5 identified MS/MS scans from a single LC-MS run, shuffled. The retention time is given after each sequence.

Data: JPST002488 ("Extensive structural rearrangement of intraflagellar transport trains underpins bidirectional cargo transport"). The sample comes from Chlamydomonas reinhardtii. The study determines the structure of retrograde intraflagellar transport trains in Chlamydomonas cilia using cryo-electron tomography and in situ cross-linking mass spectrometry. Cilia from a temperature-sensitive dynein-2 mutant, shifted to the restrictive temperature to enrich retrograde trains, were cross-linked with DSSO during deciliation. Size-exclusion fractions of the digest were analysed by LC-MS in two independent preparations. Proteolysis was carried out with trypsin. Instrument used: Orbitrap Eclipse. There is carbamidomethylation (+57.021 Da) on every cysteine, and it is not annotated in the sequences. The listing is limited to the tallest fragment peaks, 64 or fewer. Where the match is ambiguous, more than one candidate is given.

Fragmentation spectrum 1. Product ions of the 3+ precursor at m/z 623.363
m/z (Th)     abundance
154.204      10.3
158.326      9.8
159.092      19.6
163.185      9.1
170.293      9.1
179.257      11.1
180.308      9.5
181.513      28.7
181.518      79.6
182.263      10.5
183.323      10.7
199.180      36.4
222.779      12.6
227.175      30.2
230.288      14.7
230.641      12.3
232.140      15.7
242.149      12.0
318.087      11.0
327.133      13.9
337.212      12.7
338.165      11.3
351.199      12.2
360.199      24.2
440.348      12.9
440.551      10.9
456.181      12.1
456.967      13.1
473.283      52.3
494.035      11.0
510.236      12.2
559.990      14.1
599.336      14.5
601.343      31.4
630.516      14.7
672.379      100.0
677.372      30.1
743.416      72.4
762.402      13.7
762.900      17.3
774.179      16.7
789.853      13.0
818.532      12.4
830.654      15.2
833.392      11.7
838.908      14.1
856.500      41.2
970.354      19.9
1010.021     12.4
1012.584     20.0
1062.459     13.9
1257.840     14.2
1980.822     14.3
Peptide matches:
1) LLVSLWTAQLAAQLQGR - almost certain
Labelled peaks:
imm(W): 159.092
a2: 199.180
b2: 227.175
y2: 232.140
int(QL): 242.149
y3: 360.199
y4: 473.283
y5: 601.343
y6: 672.379
y7: 743.416
y8: 856.500
b9: 1012.584
Eluted at 87.4 min

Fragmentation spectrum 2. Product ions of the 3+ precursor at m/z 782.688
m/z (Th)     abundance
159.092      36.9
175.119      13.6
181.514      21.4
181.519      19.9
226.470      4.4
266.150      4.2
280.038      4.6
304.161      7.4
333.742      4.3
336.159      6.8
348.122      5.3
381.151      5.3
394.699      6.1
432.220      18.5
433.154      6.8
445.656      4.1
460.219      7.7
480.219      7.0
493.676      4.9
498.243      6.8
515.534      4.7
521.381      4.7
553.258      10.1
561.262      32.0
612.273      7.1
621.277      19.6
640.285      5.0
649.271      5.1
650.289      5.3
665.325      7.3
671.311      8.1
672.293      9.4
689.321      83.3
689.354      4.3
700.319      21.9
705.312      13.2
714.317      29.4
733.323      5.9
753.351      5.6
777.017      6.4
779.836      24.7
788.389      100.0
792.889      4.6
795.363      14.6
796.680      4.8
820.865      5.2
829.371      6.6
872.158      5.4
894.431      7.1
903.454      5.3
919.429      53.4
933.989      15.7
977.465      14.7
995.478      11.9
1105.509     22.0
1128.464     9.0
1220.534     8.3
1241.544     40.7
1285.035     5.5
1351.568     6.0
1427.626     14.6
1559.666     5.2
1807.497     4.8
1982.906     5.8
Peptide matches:
1) IGEVHEGTATMDWMVQEQER - almost certain
Labelled peaks:
imm(W): 159.092
y1: 175.119
y2: 304.161
y5-H2O++: 336.159
int(TMD): 348.122
y6++: 394.699
y3: 432.220
int(MDW): 433.154
y7++: 460.219
b10++: 498.243
y8++: 553.258
y4: 561.262
b12-H2O++: 612.273
b12++: 621.277
b6: 665.325
y5-H2O: 671.311
y5-NH3: 672.293
y5: 689.321
b13-H2O++: 705.312
b13++: 714.317
prec-NH3+++: 777.017
b14++: 779.836
y6: 788.389
b15++: 829.371
b9: 894.431
y7: 919.429
b10-H2O: 977.465
b10: 995.478
y8: 1105.509
y9: 1220.534
b12: 1241.544
y10: 1351.568
b13: 1427.626
Eluted at 46.5 min

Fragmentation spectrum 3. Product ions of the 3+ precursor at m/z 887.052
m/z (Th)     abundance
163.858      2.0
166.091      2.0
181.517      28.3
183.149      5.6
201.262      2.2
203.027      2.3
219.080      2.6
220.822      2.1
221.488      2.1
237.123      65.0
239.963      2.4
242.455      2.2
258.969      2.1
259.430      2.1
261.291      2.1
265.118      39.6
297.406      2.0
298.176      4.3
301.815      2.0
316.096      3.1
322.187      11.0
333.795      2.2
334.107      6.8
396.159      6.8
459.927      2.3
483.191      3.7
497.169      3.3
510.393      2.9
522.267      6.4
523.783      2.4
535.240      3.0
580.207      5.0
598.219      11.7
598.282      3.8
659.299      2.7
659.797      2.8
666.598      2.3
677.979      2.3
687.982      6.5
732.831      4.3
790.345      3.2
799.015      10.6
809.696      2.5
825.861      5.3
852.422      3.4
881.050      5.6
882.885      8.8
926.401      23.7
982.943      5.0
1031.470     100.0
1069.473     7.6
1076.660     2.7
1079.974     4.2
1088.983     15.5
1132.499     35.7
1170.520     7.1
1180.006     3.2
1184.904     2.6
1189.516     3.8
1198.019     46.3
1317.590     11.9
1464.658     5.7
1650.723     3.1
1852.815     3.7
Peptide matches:
1) TYMSDPISNADFFTGCSKDAEFR - almost certain
Labelled peaks:
int(MS): 219.080
a2: 237.123
b2: 265.118
int(PIS): 298.176
int(MSD-H2O): 316.096
y2: 322.187
int(MSD): 334.107
b3: 396.159
b4: 483.191
int(YMSD): 497.169
y4: 522.267
y9++: 535.240
b5-H2O: 580.207
b5: 598.219
int(PISNAD): 598.282
y11++: 659.299
y11++ iso1: 659.797
y12++: 732.831
y13++: 790.345
y21+++: 799.015
y14++: 825.861
y7: 852.422
prec-H2O+++: 881.050
y15++: 882.885
y16++: 926.401
y17++: 982.943
y18++: 1031.470
y9: 1069.473
y19-H2O++: 1079.974
y19++: 1088.983
y20++: 1132.499
y10: 1170.520
y21-NH3++: 1189.516
y21++: 1198.019
y11: 1317.590
y12: 1464.658
y14: 1650.723
Eluted at 61.0 min

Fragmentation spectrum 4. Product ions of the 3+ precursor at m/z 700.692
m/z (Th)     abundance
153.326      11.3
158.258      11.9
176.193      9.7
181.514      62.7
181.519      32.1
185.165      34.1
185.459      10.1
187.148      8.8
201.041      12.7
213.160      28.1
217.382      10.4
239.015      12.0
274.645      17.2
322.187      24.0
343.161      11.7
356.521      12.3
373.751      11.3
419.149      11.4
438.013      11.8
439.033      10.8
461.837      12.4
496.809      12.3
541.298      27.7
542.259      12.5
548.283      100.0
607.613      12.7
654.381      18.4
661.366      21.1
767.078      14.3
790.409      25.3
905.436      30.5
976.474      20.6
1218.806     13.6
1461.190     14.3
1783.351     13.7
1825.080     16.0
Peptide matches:
1) IVVNDILNENADELPEFR - almost certain
Labelled peaks:
a2: 185.165
b2: 213.160
y4++: 274.645
y2: 322.187
int(NDI): 343.161
b5: 541.298
y4: 548.283
b6: 654.381
y5: 661.366
y6: 790.409
y7: 905.436
y8: 976.474
Eluted at 73.4 min

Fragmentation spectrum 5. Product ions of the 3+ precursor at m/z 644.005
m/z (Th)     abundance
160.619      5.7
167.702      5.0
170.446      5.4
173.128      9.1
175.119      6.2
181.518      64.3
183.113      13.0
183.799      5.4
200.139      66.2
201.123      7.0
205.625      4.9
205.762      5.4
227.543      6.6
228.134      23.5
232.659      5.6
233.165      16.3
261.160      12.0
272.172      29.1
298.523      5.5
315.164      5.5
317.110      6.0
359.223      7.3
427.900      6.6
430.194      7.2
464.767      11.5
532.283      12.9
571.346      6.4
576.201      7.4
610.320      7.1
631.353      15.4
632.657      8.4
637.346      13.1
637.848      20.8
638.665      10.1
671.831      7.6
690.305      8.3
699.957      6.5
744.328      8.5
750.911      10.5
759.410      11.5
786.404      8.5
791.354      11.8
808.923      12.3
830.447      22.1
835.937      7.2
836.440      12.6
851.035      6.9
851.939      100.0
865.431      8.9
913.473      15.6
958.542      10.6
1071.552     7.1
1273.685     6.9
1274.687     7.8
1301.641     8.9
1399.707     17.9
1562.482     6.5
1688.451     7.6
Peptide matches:
1) NLSDNLSDLKAQVAANTR - almost certain
Labelled peaks:
int(LS-CO): 173.128
y1: 175.119
int(LS-H2O): 183.113
a2: 200.139
int(LS): 201.123
b2: 228.134
b3: 315.164
int(SDN): 317.110
b4: 430.194
y5: 532.283
y6: 631.353
y12++: 637.346
y14++: 750.911
y7: 759.410
y8: 830.447
y16++: 851.939
y9: 958.542
y12: 1273.685
y12 iso1: 1274.687
Eluted at 47.8 min